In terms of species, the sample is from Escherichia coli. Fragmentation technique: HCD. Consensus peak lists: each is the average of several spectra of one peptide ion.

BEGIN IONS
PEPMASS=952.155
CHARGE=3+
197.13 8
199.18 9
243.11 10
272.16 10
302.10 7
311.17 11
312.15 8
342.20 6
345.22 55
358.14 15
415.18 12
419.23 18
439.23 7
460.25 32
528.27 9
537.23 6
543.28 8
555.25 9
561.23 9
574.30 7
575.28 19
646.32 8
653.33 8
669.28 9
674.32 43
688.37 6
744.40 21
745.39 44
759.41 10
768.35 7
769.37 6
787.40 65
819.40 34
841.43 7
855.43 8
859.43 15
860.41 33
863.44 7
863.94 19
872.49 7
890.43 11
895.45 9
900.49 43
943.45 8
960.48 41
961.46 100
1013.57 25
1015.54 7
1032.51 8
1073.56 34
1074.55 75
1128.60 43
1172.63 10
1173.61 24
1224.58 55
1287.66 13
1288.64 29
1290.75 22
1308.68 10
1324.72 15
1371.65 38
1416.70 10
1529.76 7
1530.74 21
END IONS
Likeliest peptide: MKDDAIIILDPVNQDVITDGLN[+0.9840]N[+0.9840]GIR
Est. probability: 99%
Calculated monoisotopic mass: 2853.4430 Da
Share of listed intensity explained: 66%
Backbone bonds with an ion: 18 of 25
Protein's organism: Escherichia coli
Peak annotations:
345.22,y3
460.25,y4
575.28,y5
688.37,y6
745.39,y7
860.41,y8
961.46,y9
1074.55,y10
1173.61,y11
1288.64,y12
1416.70,y13
1530.74,y14
863.94,y16²⁺
561.23,b5
674.32,b6
787.40,b7
900.49,b8
1013.57,b9
1128.60,b10
1324.72,b12
841.43,b15²⁺
943.45,y9-H2O
855.43,y16-NH3²⁺
646.32,a6
759.41,a7
872.49,a8
197.13,int(PV)
243.11,int(NQ)
302.10,int(DDA)
311.17,int(PVN)
312.15,int(DPV)
342.20,int(ILD)
358.14,int(NQD)
415.18,int(DDAI)
439.23,int(PVNQ)
653.33,int(PVNQDV)